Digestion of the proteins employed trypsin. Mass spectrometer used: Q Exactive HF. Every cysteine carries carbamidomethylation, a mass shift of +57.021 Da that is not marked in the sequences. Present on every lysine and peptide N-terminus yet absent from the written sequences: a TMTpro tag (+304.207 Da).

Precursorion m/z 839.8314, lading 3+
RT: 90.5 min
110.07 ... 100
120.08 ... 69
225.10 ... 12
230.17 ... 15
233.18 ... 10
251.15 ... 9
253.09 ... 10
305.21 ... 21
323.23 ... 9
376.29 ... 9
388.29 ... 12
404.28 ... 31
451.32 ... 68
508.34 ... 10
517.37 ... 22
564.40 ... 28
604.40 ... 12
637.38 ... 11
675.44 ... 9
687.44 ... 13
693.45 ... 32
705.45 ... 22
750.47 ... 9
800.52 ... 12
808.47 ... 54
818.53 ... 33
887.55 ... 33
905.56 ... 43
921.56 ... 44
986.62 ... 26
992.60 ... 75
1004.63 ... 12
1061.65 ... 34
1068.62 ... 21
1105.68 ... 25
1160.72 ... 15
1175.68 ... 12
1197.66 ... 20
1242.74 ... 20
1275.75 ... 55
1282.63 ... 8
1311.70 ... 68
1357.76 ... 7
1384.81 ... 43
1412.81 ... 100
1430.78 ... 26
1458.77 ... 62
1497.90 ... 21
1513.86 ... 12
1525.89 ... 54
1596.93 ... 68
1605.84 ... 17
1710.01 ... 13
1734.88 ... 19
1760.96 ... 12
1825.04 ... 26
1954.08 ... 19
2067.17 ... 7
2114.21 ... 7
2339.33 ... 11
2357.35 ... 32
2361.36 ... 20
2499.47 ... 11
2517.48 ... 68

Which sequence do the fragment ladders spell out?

Precursor neutral mass is 2516.472 Da (m/z 839.8314, charge state 3+).

y ladder (C-terminus first), start = water + proton (19.018):
y1 451.32: +432.30 = K(+304.21)
y2 564.40: +113.08 = L/I
y3 693.45: +129.05 = E
y4 808.47: +115.02 = D
y5 921.56: +113.09 = L/I
y6 992.60: +71.04 = A
y7 1105.68: +113.08 = L/I
y8 1242.74: +137.06 = H
y9 1357.76: +115.02 = D
y? 1513.86: +156.10 = a gap that may be R, or G + V (this step gives no order)
y? 2114.21: +600.35 = a stretch that the mass alone does not identify
End of the y ladder to MH+: 403.27 = V with the terminal +304.21

b ladder (N-terminus first), start = proton (1.007):
b1 404.28: +403.27 = V with the terminal +304.21
b2 517.37: +113.09 = L/I
b3 604.40: +87.03 = S
b4 705.45: +101.05 = T
b5 818.53: +113.08 = L/I
b6 905.56: +87.03 = S
b7 1004.63: +99.07 = V
b8 1061.65: +57.02 = G
b9 1160.72: +99.07 = V
b10 1275.75: +115.03 = D
b11 1412.81: +137.06 = H
b12 1525.89: +113.08 = L/I
b13 1596.93: +71.04 = A
b14 1710.01: +113.08 = L/I
b15 1825.04: +115.03 = D
b16 1954.08: +129.04 = E
b17 2067.17: +113.09 = L/I
The whole peptide (MH+ - H2O) lies 432.30 above the last b ion, matching K(+304.21)

The match is VISTLSVGVDHLALDEIK (calculated mass 2516.471 Da). The mass differences alone cannot distinguish L from I.

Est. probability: 0.99
Peak labels:
m/z 110.07: immonium H
m/z 225.10: int DH-CO
m/z 251.15: int HL
m/z 253.09: int DH
m/z 305.21: cleaved tag
m/z 376.29: a1
m/z 404.28: b1
m/z 451.32: y1
m/z 517.37: b2
m/z 564.40: y2
m/z 604.40: b3
m/z 675.44: y3-H2O
m/z 687.44: b4-H2O
m/z 693.45: y3
m/z 705.45: b4
m/z 800.52: b5-H2O
m/z 808.47: y4
m/z 818.53: b5
m/z 887.55: b6-H2O
m/z 905.56: b6
m/z 921.56: y5
m/z 986.62: b7-H2O
m/z 992.60: y6
m/z 1004.63: b7
m/z 1061.65: b8
m/z 1105.68: y7
m/z 1160.72: b9
m/z 1242.74: y8
m/z 1275.75: b10
m/z 1357.76: y9
m/z 1384.81: a11
m/z 1412.81: b11
m/z 1497.90: a12
m/z 1513.86: y11
m/z 1525.89: b12
m/z 1596.93: b13
m/z 1710.01: b14
m/z 1825.04: b15
m/z 1954.08: b16
m/z 2067.17: b17
m/z 2114.21: y17
m/z 2517.48: prec